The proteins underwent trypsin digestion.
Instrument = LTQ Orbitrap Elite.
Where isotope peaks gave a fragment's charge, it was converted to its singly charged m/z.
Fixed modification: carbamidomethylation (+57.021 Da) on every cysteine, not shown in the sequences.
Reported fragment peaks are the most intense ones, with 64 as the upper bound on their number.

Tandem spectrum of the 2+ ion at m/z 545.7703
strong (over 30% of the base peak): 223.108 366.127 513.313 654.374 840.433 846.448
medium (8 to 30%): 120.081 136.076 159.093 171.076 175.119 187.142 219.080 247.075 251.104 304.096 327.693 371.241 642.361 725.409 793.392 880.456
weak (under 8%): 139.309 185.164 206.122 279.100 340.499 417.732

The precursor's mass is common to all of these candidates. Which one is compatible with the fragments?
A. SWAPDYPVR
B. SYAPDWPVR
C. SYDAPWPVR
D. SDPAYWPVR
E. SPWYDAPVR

Option C.

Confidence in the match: 99%
Assignments: a2 = 223.108, y5 = 654.374, y7 = 840.433, b3 = 366.127, imm. Y = 136.076, b2 = 251.104, y3 = 371.241, y6 = 725.409, y5++ = 327.693, y1 = 175.119, imm. W = 159.093, internal YD = 279.100